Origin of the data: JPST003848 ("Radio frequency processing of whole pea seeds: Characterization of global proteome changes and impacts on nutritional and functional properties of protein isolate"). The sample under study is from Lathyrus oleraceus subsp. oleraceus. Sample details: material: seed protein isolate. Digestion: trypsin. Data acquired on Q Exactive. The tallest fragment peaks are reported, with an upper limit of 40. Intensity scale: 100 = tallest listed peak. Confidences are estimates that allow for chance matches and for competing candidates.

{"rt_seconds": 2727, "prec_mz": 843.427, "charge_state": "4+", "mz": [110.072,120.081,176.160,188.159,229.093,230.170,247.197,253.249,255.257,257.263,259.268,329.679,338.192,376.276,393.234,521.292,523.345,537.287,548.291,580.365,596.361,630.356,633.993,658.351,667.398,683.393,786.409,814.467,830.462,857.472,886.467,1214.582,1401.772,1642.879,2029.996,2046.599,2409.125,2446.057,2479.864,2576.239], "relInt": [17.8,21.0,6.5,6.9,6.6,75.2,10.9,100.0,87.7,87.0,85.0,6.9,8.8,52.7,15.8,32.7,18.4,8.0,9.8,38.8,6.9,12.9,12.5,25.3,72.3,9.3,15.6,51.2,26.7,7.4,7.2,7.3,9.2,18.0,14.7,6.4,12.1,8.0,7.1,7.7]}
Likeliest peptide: no peptide assigned
Precursor neutral mass: 3369.679 Da